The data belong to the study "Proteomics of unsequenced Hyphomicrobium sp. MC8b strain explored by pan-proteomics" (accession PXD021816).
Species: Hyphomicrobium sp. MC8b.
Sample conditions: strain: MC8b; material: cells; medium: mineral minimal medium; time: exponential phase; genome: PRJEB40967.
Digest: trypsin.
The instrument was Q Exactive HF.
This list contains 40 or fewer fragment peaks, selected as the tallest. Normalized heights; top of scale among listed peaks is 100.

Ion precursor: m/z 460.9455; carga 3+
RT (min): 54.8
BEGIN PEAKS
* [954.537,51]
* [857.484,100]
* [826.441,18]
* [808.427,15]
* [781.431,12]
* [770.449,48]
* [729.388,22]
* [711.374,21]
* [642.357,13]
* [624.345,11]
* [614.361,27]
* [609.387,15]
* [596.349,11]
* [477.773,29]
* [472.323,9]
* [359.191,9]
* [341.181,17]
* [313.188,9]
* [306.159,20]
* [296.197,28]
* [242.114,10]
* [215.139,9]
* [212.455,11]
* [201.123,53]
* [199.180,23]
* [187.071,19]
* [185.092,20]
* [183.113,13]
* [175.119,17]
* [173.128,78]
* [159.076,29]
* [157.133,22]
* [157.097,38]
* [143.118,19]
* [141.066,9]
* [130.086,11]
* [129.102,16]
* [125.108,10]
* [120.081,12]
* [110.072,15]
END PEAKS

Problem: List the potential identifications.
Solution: LSLLPSGVVRPDK
Probability correct: 0.99

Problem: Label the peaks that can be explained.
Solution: {"y8": 857.484, "a2": 173.128, "b2": 201.123, "y9": 954.537, "y7": 770.449, "int(GV)": 157.097, "y9++": 477.773, "b3-H2O": 296.197, "y5": 614.361, "int(PS)": 185.092, "y3-H2O": 341.181, "y1-H2O": 129.102, "b2-H2O": 183.113, "y5-H2O": 596.349, "y1-NH3": 130.086, "int(PSG)": 242.114, "y3": 359.191}

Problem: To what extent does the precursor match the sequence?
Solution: Taking 460.9452 as the calculated m/z, the error equals +0.7 ppm.

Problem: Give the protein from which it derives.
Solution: Adenylosuccinate synthetase (purA, A0A1I7MZU5, Hyphomicrobium facile), residues 52 to 64 (other genes whose proteins hold it: 1).

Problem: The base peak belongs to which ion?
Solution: At m/z 857.484: y8, corresponding to the last 8 residues (SGVVRPDK), charge 1+.

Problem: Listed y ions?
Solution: y3, y5, y7, y8 and y9.